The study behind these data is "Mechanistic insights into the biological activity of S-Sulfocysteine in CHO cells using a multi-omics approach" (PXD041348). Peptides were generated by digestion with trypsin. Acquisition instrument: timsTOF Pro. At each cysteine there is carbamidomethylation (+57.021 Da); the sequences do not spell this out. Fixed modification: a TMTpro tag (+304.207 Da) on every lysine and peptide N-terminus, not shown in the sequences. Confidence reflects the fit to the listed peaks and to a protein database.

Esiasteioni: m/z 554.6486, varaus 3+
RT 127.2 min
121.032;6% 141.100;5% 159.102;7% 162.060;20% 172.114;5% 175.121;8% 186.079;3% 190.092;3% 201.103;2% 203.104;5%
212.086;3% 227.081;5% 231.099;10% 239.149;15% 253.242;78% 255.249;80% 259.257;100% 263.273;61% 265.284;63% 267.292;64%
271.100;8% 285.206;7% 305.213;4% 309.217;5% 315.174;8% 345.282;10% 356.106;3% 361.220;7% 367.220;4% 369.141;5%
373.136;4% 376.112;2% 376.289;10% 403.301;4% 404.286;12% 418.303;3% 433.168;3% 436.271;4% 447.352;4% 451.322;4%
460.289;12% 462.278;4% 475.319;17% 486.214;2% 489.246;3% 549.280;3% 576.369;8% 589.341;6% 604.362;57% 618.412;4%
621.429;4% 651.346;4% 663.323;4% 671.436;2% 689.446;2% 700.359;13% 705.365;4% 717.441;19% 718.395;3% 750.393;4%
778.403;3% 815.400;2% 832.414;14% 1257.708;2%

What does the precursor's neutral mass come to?
1660.924 Da, obtained as 3 × (m/z − 1.00728).

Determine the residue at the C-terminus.
Residue: arginine (R).

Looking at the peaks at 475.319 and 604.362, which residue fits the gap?
The peaks are 129.043 apart, matching glutamate (E) with residue mass 129.043.

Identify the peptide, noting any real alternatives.
VAELLDQEVVSR
Confidence: very strong

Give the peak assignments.
175.121,y(1)
305.213,intact tag
361.220,y(3)
373.136,int(DQE)
376.289,a(1)
404.286,b(1)
460.289,y(4)
475.319,b(2)
576.369,a(3)
589.341,y(5)
604.362,b(3)
700.359,y(6)-NH3
717.441,b(4)
815.400,y(7)-NH3
832.414,y(7)

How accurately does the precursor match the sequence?
Theoretical m/z = 554.6513, thus error = -4.8 ppm.

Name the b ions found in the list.
b1, b2, b3 and b4.

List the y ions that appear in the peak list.
y1, y3, y4, y5 and y7.